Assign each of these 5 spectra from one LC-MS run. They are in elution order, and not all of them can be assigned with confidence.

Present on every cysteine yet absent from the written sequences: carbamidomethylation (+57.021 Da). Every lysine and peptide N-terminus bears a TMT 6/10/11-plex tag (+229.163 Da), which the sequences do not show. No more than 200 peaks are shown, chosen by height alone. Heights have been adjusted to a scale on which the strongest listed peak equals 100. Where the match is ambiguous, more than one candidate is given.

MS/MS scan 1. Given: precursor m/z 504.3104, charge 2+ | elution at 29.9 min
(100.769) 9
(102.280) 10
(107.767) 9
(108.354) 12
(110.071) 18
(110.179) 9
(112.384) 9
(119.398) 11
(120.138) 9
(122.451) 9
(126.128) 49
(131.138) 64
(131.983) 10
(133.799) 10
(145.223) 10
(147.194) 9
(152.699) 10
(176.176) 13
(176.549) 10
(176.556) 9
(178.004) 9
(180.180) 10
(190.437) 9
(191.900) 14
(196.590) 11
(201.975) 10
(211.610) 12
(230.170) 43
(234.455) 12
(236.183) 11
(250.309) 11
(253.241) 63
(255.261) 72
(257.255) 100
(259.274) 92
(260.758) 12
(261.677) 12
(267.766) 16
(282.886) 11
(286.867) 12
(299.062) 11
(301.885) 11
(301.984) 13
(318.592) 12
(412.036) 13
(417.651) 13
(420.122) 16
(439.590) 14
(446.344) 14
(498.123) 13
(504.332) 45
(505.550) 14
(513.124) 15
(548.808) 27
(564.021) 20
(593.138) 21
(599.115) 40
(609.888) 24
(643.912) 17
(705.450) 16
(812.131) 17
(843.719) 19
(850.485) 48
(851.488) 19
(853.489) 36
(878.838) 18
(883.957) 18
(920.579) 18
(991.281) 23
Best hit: none found

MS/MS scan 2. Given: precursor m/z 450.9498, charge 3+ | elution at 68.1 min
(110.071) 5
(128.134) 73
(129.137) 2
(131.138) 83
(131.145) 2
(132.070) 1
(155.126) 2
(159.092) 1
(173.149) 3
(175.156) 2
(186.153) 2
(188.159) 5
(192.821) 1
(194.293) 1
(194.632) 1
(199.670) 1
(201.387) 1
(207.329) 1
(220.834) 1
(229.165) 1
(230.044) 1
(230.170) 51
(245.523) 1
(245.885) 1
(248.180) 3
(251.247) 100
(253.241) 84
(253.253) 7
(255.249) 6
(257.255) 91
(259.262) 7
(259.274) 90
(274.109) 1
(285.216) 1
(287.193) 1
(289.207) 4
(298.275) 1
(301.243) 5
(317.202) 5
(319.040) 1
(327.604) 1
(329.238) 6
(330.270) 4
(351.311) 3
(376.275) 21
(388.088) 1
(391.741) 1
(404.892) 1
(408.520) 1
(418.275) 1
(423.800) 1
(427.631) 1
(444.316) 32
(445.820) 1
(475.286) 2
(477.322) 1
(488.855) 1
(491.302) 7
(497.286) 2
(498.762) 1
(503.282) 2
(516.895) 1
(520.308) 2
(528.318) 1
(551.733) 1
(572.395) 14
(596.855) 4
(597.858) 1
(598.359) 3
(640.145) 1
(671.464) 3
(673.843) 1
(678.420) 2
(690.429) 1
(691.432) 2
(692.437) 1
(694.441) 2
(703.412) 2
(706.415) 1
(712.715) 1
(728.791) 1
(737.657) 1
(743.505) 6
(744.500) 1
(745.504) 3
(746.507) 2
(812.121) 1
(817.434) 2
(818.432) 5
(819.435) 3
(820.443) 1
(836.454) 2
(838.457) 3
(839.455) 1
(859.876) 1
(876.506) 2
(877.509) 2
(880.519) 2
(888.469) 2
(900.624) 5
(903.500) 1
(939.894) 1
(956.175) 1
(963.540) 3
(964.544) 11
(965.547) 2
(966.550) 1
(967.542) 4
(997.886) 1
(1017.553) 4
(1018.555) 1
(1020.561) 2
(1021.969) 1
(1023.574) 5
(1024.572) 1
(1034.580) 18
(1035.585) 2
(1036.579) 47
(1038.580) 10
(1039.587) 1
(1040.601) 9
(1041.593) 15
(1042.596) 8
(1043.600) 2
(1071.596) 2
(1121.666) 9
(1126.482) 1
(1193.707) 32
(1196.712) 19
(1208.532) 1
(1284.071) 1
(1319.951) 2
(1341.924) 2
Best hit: not identified

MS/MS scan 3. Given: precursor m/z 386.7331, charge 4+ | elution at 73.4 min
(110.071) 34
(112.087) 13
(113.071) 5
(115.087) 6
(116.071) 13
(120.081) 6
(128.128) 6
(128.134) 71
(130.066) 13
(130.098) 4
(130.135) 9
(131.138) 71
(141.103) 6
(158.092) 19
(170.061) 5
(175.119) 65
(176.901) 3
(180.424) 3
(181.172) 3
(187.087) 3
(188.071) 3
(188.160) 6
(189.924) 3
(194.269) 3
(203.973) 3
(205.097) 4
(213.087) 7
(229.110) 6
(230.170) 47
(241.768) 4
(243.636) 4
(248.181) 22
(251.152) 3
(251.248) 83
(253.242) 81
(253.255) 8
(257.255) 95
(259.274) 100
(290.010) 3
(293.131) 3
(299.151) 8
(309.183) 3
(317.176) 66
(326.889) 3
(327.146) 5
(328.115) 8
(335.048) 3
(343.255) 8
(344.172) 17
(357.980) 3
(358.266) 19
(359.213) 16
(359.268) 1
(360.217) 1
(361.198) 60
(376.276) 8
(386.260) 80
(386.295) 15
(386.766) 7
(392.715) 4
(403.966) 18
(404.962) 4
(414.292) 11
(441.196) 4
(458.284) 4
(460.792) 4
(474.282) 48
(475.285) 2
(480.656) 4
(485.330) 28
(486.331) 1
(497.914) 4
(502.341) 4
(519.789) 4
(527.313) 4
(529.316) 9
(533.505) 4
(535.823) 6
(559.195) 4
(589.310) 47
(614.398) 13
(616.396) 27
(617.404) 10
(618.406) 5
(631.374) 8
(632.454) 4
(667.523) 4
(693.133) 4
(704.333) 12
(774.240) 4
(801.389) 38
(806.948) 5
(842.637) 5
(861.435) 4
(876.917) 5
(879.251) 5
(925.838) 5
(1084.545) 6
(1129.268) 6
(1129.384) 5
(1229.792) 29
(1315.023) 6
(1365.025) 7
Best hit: KRPDDLWR [confident]
Precursor mass error: -0.2 ppm
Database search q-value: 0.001
Fragment annotation: 175.12 y1 +R; 361.20 y2 +W; 474.28 y3 +L; 589.31 y4 +D; 704.33 y5 +D; 801.39 y6 +P; 535.82 b5++; 158.09 y1-NH3; 344.17 y2-NH3; 527.31 b5-NH3++; 328.12 PDD internal; 441.20 PDDL internal; 112.09 immonium R-NH3; 230.17 intact tag; 128.13 tag reporter; 128.13 tag reporter; 130.14 tag reporter; 131.14 tag reporter; 475.29 y3 isotope

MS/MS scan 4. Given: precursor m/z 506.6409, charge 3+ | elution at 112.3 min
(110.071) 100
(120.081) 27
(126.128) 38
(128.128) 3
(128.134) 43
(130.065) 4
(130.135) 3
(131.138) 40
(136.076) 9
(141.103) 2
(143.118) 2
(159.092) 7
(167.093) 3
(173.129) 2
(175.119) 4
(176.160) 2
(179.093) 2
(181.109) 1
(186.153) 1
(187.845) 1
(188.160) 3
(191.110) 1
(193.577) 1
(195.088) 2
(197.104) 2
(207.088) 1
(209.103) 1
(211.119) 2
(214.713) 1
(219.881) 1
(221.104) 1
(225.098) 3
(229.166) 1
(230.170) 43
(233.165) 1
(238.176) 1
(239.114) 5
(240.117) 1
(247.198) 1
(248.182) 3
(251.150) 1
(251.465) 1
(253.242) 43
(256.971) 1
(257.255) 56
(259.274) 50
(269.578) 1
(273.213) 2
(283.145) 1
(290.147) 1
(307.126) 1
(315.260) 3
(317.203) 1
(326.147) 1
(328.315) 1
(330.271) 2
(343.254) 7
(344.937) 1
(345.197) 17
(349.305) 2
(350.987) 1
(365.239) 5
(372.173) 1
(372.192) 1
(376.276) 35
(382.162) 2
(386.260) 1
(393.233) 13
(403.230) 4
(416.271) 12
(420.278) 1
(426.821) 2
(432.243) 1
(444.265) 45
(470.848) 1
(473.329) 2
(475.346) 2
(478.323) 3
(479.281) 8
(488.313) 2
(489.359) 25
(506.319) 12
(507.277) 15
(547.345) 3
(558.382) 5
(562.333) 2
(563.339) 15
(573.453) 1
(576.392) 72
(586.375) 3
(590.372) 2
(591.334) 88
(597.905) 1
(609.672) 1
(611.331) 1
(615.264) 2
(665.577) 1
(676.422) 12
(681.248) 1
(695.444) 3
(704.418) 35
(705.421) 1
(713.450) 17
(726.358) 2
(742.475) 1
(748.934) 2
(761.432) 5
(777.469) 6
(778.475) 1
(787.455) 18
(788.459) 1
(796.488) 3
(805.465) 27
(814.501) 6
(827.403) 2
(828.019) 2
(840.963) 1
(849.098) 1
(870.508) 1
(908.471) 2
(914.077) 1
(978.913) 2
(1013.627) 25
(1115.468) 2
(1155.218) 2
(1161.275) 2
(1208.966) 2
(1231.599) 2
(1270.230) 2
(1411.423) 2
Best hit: not identified

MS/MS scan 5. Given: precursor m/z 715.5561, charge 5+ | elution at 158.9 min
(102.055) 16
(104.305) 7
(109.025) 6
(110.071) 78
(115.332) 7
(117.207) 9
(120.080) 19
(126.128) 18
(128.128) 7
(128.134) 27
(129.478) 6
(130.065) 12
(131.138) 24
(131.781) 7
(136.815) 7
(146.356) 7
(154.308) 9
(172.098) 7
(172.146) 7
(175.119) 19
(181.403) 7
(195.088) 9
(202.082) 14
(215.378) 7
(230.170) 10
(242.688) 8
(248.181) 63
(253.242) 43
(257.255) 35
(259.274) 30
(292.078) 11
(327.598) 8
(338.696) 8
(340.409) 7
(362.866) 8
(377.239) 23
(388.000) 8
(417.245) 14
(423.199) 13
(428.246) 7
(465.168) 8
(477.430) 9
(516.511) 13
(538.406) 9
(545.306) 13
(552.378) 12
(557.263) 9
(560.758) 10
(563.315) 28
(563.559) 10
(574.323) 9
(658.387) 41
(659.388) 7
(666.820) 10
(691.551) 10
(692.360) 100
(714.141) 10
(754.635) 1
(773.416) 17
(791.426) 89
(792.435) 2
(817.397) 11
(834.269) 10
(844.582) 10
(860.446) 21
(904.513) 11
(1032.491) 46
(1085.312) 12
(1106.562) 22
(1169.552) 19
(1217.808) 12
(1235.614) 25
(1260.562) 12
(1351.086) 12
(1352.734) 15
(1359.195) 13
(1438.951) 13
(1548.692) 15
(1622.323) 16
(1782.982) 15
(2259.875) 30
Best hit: no reliable match

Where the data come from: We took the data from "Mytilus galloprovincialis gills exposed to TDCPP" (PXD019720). Biological source: Mytilus galloprovincialis. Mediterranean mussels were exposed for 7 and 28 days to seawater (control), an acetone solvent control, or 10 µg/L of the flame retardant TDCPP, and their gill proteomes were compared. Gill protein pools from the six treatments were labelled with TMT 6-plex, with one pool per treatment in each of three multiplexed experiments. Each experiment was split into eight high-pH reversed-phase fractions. Recorded for this sample: run type: fraction series; material: gills; mixed conditions: control, solvent control (acetone) and TDCPP 10 µg/L at 7 and 28 days; extract: high pH reversed-phase peptide fraction; fraction: fraction 7. Proteolytic enzyme: trypsin. Instrument: LTQ Orbitrap Elite.